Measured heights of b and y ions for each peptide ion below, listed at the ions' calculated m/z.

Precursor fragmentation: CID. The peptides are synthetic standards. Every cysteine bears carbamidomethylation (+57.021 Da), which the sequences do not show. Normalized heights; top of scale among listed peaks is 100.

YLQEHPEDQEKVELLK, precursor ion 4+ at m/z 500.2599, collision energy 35
147.113=1 y1
187.144=1 y3^2
243.834=1 y6^3
260.197=1 y2
277.155=16 b2
301.200=1 y5^2
336.161=2 b5^2
365.247=1 y6^2
373.281=1 y3
405.213=2 b3
443.242=1 y11^3
449.209=1 b7^2
466.549=1 b11^3
488.928=22 y12^3
493.798=3 y8^2
506.722=1 b8^2
531.942=16 y13^3
534.256=1 b4
551.311=4 y9^2
574.628=100 y14^3
580.281=2 b14^3
601.392=4 y5
615.832=3 y10^2
617.976=2 b15^3
635.273=1 b10^2
664.359=27 y11^2
671.315=5 b5
729.487=1 y6
732.888=11 y12^2
748.854=1 b12^2
768.367=1 b6
797.410=5 y13^2
813.376=1 b13^2
858.529=1 y7
861.439=1 y14^2
869.918=5 b14^2
897.410=1 b7
986.588=1 y8
1012.437=1 b8
1101.615=1 y9
1140.496=1 b9
1230.658=1 y10
1269.538=1 b10
1327.710=1 y11

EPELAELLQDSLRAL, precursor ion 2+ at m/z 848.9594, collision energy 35
356.145=6 b3
359.240=16 y3
458.267=8 y8^2
469.229=6 b4
472.324=18 y4
540.266=8 b5
559.356=18 y5
579.330=11 y10^2
669.309=9 b6
671.390=18 y12^2
674.383=23 y6
747.894=50 b13^2
782.393=10 b7
783.412=100 b14^2
784.438=63 y14^2
802.442=45 y7
895.477=9 b8
915.526=28 y8
1023.536=7 b9
1028.610=14 y9
1138.563=4 b10
1157.652=14 y10
1225.595=5 b11
1228.690=9 y11
1338.679=2 b12
1341.774=1 y12
1470.816=1 y13
1494.780=1 b13

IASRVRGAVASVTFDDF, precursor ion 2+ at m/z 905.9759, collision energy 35
272.160=1 b3
281.113=1 y2
396.140=1 y3
406.248=1 b8^2
428.262=1 b4
455.783=1 b9^2
491.301=1 b10^2
527.330=1 b5
534.817=1 b11^2
543.209=1 y4
584.352=1 b12^2
634.875=2 b13^2
644.256=1 y5
683.431=2 b6
692.349=1 y13^2
708.410=2 b14^2
740.453=1 b7
765.923=82 b15^2
770.399=1 y14^2
811.490=1 b8
813.915=1 y15^2
823.436=100 b16^2
830.357=1 y7
849.434=1 y16^2
910.558=1 b9
981.595=1 b10
1000.462=1 y9
1068.627=1 b11
1071.499=1 y10
1128.521=1 y11
1167.696=1 b12
1268.743=1 b13
1284.622=1 y12
1383.690=1 y13
1415.812=1 b14
1539.791=1 y14
1645.866=1 b16

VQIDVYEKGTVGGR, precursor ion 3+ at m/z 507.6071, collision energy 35
175.119=1 y1
228.134=13 b2
232.140=1 y2
245.143=1 y5^2
289.162=1 y3
337.701=1 y7^2
341.218=2 b3
388.230=1 y4
402.222=1 y8^2
456.245=1 b4
483.754=2 y9^2
489.278=6 y5
516.772=1 b9^2
533.288=5 y10^2
546.299=2 y6
555.314=1 b5
567.295=1 b10^2
590.801=20 y11^2
616.830=1 b11^2
647.344=100 y12^2
674.394=1 y7
711.373=8 y13^2
718.377=1 b6
803.437=1 y8
847.420=1 b7
966.500=1 y9
975.515=1 b8
1032.536=1 b9
1133.584=1 b10

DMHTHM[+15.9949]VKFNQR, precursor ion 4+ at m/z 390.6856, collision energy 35
152.092=1 y2^2
175.119=2 y1
192.570=1 b3^2
208.085=1 b5^3
209.114=1 y3^2
231.466=1 y5^3
243.094=2 b4^2
247.075=4 b2
257.097=1 b6^3
264.489=1 y6^3
282.648=2 y4^2
290.120=2 b7^3
303.178=7 y2
311.624=10 b5^2
313.501=5 y7^3
332.818=1 b8^3
346.696=7 y5^2
359.187=5 y8^3
384.134=8 b3
385.141=4 b6^2
396.230=3 y6^2
417.220=33 y3
434.676=1 b7^2
438.556=100 y10^3
462.541=2 b11^3
469.747=32 y7^2
482.236=5 y11^3
498.723=1 b8^2
538.277=4 y8^2
564.289=6 y4
572.257=1 b9^2
588.801=3 y9^2
622.240=1 b5
629.279=1 b10^2
657.330=1 y10^2
692.384=1 y5
693.308=1 b11^2
769.276=1 b6
791.452=1 y6
868.344=1 b7

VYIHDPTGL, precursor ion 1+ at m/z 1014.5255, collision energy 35
290.171=1 y3
376.223=1 b3
387.224=7 y4
502.251=6 y5
513.282=15 b4
628.309=100 b5
639.310=27 y6
725.362=1 b6
752.394=10 y7
826.409=6 b7
883.431=17 b8
915.457=2 y8

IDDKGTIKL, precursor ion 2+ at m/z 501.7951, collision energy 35
229.118=11 b2
236.624=1 b4^2
260.197=13 y2
266.179=1 y5^2
330.226=4 y6^2
344.145=7 b3
372.200=1 b7^2
373.281=2 y3
387.740=100 y7^2
436.248=30 b8^2
445.253=70 y8^2
472.240=4 b4
474.329=3 y4
529.262=2 b5
531.350=14 y5
630.309=6 b6
659.445=9 y6
743.393=49 b7
774.472=19 y7
871.488=8 b8
889.499=12 y8

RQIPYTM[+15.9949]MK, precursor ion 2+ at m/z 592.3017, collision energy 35
248.156=2 b4^2
278.153=28 y2
285.167=14 b2
329.687=1 b5^2
345.153=7 y5^2
380.211=12 b6^2
398.251=100 b3
425.189=21 y3
450.222=10 y7^2
453.729=12 b7^2
495.304=16 b4
514.251=12 y8^2
519.249=21 b8^2
526.236=31 y4
658.367=36 b5
689.300=14 y5
759.415=36 b6
786.352=67 y6
899.437=10 y7
906.450=51 b7
1027.495=9 y8
1037.491=51 b8

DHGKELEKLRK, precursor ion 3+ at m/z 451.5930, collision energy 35
127.050=1 b2^2
147.113=5 y1
152.111=1 y2^2
253.093=44 b2
272.700=10 y4^2
284.130=3 b5^2
303.214=6 y2
310.115=3 b3
337.221=7 y5^2
340.672=6 b6^2
393.763=35 y6^2
405.193=7 b7^2
416.298=59 y3
438.210=36 b4
458.285=3 y7^2
469.241=4 b8^2
522.332=18 y8^2
544.393=23 y4
550.843=100 y9^2
567.252=14 b5
603.833=56 b10^2
619.372=5 y10^2
673.436=6 y5
680.336=2 b6
786.520=1 y6
809.379=4 b7
915.562=1 y7
937.474=1 b8

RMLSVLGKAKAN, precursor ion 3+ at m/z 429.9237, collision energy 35
133.061=3 y1
201.120=2 b3^2
204.098=3 y2
266.166=3 y5^2
294.677=15 y6^2
332.193=2 y3
350.712=49 b6^2
351.219=49 y7^2
401.233=22 b3
403.230=26 y4
443.271=2 b8^2
478.789=2 b9^2
488.265=22 b4
531.325=8 y5
542.837=12 b10^2
566.331=5 y11^2
578.355=31 b11^2
587.333=100 b5
588.346=79 y6
700.417=13 b6
701.430=16 y7
757.439=8 b7